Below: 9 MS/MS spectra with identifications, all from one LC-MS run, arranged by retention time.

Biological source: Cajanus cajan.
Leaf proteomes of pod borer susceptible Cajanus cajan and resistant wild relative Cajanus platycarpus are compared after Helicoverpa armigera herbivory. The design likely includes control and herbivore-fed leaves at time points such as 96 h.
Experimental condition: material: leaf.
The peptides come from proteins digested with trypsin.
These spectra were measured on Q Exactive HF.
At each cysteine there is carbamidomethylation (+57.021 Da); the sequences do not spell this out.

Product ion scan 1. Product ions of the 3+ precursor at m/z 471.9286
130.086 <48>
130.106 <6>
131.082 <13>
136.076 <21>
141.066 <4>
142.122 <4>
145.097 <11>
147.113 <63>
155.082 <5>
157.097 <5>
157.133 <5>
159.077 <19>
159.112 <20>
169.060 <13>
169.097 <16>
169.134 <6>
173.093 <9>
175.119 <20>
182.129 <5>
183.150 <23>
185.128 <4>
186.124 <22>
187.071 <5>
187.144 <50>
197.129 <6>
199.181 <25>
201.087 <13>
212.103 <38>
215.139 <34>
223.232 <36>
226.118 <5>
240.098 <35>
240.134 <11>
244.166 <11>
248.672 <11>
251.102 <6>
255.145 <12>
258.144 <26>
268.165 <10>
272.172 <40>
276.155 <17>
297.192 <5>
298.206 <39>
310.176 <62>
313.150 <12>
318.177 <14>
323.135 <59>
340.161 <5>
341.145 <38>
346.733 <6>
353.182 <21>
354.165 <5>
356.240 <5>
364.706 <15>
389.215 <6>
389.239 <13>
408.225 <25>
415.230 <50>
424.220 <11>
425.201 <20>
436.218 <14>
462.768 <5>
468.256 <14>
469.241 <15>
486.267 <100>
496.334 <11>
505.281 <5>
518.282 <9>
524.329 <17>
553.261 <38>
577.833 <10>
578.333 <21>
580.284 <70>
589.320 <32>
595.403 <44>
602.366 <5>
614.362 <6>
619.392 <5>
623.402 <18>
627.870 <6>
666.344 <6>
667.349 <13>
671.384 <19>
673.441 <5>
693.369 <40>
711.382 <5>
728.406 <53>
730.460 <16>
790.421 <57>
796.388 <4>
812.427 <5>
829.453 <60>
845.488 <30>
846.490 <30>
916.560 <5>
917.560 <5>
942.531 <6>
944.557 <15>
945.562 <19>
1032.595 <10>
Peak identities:
y1	147.11
y2++	131.08
y3	318.18
y4	389.22
y5	486.27
y6	614.36
y7	671.38
y8	728.41
y8++	364.71
y9	829.45
y9++	415.23
y10	942.53
b2	187.07
y1-NH3	130.09
y5-NH3	469.24
y8-NH3	711.38
y9-NH3	812.43
y10-H2O++	462.77
b2-H2O	169.06
b3-H2O	240.10
b4-H2O	341.15
a2	159.08
PAG internal	226.12
KPA internal	297.19
PAGN internal	340.16
Best match: EGATLLTGGKPAGNK
Confidence: 0.99
Molecular formula: C60H104N18O21; Theoretical neutral mass: 1412.7623 Da; Precursor mass error: +1.2 ppm; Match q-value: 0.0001; Precursor neutral mass: 1412.764 Da

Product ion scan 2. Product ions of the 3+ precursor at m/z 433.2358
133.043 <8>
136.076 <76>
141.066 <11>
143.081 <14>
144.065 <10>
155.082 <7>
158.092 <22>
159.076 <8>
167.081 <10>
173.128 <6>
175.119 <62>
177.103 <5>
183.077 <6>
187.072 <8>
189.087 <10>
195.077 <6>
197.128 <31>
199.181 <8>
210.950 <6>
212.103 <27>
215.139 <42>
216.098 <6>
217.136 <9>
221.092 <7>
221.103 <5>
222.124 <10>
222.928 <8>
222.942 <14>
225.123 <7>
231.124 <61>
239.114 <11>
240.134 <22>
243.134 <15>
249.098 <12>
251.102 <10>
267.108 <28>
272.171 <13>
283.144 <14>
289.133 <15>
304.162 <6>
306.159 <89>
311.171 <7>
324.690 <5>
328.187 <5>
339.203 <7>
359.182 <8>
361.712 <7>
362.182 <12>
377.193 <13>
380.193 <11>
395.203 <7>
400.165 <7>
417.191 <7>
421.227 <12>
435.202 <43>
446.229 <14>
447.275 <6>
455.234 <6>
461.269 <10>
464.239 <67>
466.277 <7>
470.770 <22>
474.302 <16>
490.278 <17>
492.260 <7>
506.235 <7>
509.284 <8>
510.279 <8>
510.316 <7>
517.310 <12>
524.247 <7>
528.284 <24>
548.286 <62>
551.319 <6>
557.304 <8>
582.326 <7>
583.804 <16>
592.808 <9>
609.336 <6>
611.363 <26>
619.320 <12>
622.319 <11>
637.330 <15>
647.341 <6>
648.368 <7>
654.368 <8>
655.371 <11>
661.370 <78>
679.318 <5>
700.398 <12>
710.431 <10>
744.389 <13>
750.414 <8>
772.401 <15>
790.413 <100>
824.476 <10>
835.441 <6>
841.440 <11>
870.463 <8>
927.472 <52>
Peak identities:
y1	175.12
y2	306.16
y3	435.20
y4	548.29
y5	661.37
y6	790.41
y7	927.47
y7++	464.24
y8++	528.28
y9++	592.81
b2	243.13
b5	637.33
b6	750.41
y1-NH3	158.09
y2-NH3	289.13
y3-H2O	417.19
y6-H2O	772.40
y7-H2O++	455.23
y9-H2O++	583.80
b2-H2O	225.12
b4-H2O	490.28
b5-H2O	619.32
a2	215.14
a5	609.34
HE-CO internal	239.11
HE-H2O internal	249.10
HE internal	267.11
HEL-H2O internal	362.18
EKH-H2O internal	377.19
HEL internal	380.19
EKH internal	395.20
EKHE internal	524.25
Best match: IEKHELLEMR
Confidence: 0.99
Molecular formula: C56H96N16O17S; Theoretical neutral mass: 1296.6860 Da; Precursor mass error: -0.3 ppm; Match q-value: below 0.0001; Precursor neutral mass: 1296.686 Da

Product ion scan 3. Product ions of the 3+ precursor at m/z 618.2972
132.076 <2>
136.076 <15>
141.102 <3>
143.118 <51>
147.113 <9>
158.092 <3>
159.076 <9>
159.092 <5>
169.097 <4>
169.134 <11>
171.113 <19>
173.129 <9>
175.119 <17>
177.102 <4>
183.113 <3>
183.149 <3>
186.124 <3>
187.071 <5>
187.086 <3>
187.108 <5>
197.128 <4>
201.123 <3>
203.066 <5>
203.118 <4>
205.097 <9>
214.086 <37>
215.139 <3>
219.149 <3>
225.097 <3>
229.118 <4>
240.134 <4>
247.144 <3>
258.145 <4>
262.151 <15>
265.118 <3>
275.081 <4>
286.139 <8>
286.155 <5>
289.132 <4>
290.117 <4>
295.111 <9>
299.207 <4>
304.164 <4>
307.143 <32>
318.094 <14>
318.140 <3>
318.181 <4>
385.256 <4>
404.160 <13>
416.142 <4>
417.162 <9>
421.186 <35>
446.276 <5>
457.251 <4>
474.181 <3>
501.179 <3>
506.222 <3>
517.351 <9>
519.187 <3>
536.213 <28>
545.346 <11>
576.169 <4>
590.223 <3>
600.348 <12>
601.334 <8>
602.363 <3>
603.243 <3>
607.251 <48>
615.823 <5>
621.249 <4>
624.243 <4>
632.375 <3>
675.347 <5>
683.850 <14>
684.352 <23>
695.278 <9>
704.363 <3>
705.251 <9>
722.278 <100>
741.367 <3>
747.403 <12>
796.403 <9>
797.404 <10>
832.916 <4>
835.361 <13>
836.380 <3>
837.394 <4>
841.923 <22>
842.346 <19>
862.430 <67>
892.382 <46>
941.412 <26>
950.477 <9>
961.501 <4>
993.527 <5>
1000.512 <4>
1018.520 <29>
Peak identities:
y1	147.11
y2	307.14
y3	421.19
y4	536.21
y5	607.25
y6	722.28
y7	835.36
y8	892.38
b3	299.21
b4	446.28
b5	545.35
b6	632.38
b7	747.40
b8	862.43
b9	961.50
b10	1018.52
y2-H2O	289.13
y2-NH3	290.12
y3-NH3	404.16
y4-NH3	519.19
y5-NH3	590.22
y6-NH3	705.25
b3-H2O++	141.10
b10-H2O	1000.51
a5	517.35
IG-CO internal	143.12
DA-CO internal	159.08
VS-H2O internal	169.10
IG internal	171.11
GF-CO internal	177.10
DA internal	187.07
VS internal	187.11
LD-CO internal	201.12
SD internal	203.07
GF internal	205.10
FV-CO internal	219.15
LD internal	229.12
FV internal	247.14
NC internal	275.08
GLD internal	286.14
GFV internal	304.16
SDD internal	318.09
IGF internal	318.18
DADN internal	416.14
VSDD internal	417.16
Best match: KIGFVSDDVGLDADNCK
Confidence: 0.99
Molecular formula: C78H125N21O29S; Theoretical neutral mass: 1851.8673 Da; Precursor mass error: +1.3 ppm; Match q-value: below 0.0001; Precursor neutral mass: 1851.870 Da

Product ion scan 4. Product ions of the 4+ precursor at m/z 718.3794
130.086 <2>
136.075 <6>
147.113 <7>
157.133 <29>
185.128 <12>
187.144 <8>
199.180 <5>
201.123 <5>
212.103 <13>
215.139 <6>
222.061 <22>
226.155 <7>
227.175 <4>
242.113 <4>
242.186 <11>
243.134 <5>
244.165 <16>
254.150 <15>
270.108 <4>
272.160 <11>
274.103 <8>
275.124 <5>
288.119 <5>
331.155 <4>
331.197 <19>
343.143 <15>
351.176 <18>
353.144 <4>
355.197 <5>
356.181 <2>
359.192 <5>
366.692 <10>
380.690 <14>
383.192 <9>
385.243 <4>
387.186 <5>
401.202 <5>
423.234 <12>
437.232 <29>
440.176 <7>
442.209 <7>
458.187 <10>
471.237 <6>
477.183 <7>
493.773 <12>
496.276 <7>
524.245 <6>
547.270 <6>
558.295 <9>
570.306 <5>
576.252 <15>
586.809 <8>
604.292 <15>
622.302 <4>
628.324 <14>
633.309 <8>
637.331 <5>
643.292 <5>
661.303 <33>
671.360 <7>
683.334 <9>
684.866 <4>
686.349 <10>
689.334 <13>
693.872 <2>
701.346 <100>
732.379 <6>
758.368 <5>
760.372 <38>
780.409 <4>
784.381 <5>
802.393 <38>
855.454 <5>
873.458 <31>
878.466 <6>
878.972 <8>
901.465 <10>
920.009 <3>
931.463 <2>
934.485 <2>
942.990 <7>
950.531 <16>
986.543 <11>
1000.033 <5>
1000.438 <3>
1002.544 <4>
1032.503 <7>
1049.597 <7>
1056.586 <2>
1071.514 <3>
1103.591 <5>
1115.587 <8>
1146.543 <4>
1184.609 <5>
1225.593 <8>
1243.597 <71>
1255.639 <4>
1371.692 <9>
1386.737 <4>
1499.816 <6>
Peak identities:
y1	147.11
y2	244.17
y3	331.20
y5	547.27
y6	604.29
y7	701.35
y7++	351.18
y8	802.39
y9	901.47
y10	1032.50
y11	1146.54
y12	1243.60
y12++	622.30
y13	1371.69
y13++	686.35
y17++	878.47
y18++	942.99
b2	185.13
b3	272.16
b4	387.19
b5	524.25
b6	661.30
b6++	331.16
b7	760.37
b7++	380.69
b8	873.46
b8++	437.23
b9	986.54
b9++	493.77
b10	1115.59
b10++	558.30
b11++	586.81
b12++	637.33
b13	1386.74
b13++	693.87
b14	1499.82
b17++	920.01
y1-NH3	130.09
y2-H2O	226.16
y7-H2O	683.33
y8-H2O	784.38
y12-H2O	1225.59
b3-H2O	254.15
b6-H2O	643.29
b8-H2O	855.45
b12-H2O	1255.64
b12-H2O++	628.32
b13-H2O++	684.87
a2	157.13
a4	359.19
a6	633.31
a7	732.38
TL-CO internal	187.14
LL-CO internal	199.18
LS internal	201.12
PN internal	212.10
TL internal	215.14
LL internal	227.18
PGS internal	242.11
LK internal	242.19
LE internal	243.13
EGT-H2O internal	270.11
GSE internal	274.10
HH internal	275.12
EGT internal	288.12
PNM internal	343.14
VTPG internal	355.20
GTLL internal	385.24
LEGT internal	401.20
PNMV internal	442.21
PGSES internal	458.19
KPNM internal	471.24
SDHH internal	477.18
y17++ isotope	878.97
Best match: ALSDHHVLLEGTLLKPNMVTPGSESPK
Confidence: 0.99
Molecular formula: C126H208N34O40S; Theoretical neutral mass: 2869.5008 Da; Precursor mass error: -4.3 ppm; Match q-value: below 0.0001; Precursor neutral mass: 2869.488 Da

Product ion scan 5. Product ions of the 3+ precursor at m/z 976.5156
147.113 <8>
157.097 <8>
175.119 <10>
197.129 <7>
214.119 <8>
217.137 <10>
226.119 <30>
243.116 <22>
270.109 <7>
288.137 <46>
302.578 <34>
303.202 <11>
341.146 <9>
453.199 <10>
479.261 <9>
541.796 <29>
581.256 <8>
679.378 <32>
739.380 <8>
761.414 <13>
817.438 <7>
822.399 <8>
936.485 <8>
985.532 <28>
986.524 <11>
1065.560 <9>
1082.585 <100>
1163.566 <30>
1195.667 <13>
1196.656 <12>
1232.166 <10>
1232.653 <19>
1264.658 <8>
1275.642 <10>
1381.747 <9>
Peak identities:
y1	147.11
y3	303.20
y8	817.44
y10	985.53
y11	1082.59
y11++	541.80
y12	1195.67
b2	157.10
b3	288.14
y11-NH3	1065.56
PV internal	197.13
QP internal	226.12
GPD internal	270.11
PDQ internal	341.15
Best match: GVMLGPDQPVILHM(+15.99)LDIPPAAESLNGVK
Confidence: 0.90
Molecular formula: C130H215N33O39S2; Theoretical neutral mass: 2926.5296 Da; Precursor mass error: -1.6 ppm; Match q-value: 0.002; Precursor neutral mass: 2926.525 Da

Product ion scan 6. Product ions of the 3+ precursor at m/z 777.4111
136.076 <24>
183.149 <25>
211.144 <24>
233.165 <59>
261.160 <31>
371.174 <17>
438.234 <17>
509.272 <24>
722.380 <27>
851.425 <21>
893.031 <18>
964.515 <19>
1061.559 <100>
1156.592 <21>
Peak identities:
y4	438.23
y5	509.27
y8	722.38
y9	851.43
y10	964.52
y11	1061.56
b2	261.16
b9	1156.59
a2	233.17
IP-CO internal	183.15
IP internal	211.14
PCI internal	371.17
immonium Y	136.08
Best match: FLSYFKPCIIPLEGGVASGFK
Confidence: 0.90
Molecular formula: C112H168N24O28S; Theoretical neutral mass: 2329.2181 Da; Precursor mass error: -2.8 ppm; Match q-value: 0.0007; Precursor neutral mass: 2329.211 Da

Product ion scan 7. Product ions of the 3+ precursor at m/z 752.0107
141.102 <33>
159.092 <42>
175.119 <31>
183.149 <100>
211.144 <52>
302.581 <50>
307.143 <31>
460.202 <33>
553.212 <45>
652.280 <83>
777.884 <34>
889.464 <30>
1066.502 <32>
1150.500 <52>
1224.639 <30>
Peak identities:
y2	307.14
y4	553.21
y5	652.28
y10	1150.50
b3	460.20
immonium W	159.09
Best match: IWCFGPETLGPNMVVDMCK
Confidence: 0.90
Molecular formula: C99H152N24O28S4; Theoretical neutral mass: 2253.0091 Da; Precursor mass error: +0.5 ppm; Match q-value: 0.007; Precursor neutral mass: 2253.010 Da

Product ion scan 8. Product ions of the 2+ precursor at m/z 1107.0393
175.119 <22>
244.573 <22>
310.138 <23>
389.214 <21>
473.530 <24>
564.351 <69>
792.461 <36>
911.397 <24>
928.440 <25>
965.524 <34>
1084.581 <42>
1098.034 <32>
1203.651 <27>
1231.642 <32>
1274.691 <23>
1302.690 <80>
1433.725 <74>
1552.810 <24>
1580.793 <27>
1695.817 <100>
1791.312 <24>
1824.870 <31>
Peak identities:
y3	389.21
y7	911.40
b10	1084.58
b11	1231.64
b12	1302.69
b13	1433.73
b14	1580.79
b15	1695.82
b16	1824.87
a11	1203.65
a12	1274.69
p-H2O++	1098.03
Best match: RPGGPIETYLFAMFDENQK
Confidence: 0.90
Molecular formula: C100H149N25O30S; Theoretical neutral mass: 2212.0623 Da; Precursor mass error: +0.8 ppm; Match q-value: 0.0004; Precursor neutral mass: 2212.064 Da

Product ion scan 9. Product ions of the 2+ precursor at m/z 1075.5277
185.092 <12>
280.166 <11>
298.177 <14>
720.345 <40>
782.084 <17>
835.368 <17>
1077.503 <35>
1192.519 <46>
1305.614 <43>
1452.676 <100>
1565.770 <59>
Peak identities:
y6	720.35
y7	835.37
y9	1077.50
y10	1192.52
y11	1305.61
y12	1452.68
y13	1565.77
PS internal	185.09
PSI-H2O internal	280.17
PSI internal	298.18
Best match: ESAPSIIFIDEIDSLCGQR
Confidence: 0.90
Molecular formula: C92H148N24O33S; Theoretical neutral mass: 2149.0361 Da; Precursor mass error: +2.2 ppm; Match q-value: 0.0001; Precursor neutral mass: 2149.041 Da